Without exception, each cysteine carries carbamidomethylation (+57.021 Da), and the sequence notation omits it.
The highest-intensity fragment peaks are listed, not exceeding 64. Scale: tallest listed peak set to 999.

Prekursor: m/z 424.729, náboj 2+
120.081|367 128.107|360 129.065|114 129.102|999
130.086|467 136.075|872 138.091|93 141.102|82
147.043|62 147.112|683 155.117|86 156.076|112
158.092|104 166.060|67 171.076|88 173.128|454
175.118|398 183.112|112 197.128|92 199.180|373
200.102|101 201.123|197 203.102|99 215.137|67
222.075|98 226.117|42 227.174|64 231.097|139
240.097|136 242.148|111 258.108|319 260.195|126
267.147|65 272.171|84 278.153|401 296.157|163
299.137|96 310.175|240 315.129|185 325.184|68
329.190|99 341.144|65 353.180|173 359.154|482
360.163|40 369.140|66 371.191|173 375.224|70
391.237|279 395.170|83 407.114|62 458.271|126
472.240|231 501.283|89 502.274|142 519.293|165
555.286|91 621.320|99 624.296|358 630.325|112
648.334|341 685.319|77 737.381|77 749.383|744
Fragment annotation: 147.112 [y1], 278.153 [y2], 391.237 [y3], 519.293 [y4], 648.334 [y5], 749.383 [y6], 201.123 [b2], 129.102 [y1-H2O], 130.086 [y1-NH3], 501.283 [y4-H2O], 630.325 [y5-H2O], 183.112 [b2-H2O], 685.319 [b6-NH3], 173.128 [a2], 341.144 [int TEQ-H2O], 353.180 [int EQL-H2O], 359.154 [int TEQ], 371.191 [int EQL], 472.240 [int TEQL]
Candidates: {"VTEQLMK": "99%"}
Modified residues: none
Monoisotopic mass: 847.4473 Da
Backbone bonds with an ion: 6 of 6
Source protein: Signal-induced proliferation-associated 1-like protein 1 (Sipa1l1, Q8C0T5)
Location: 595-601
Neutral mass: 847.443 Da
Order not shown by the fragments: none

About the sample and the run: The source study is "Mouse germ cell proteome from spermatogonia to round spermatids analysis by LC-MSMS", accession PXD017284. Source organism: Mus musculus. Conditions of this sample: material: male germ cells; fraction: fraction 2. The sample was digested using trypsin. Measured on Q Exactive HF (HCD).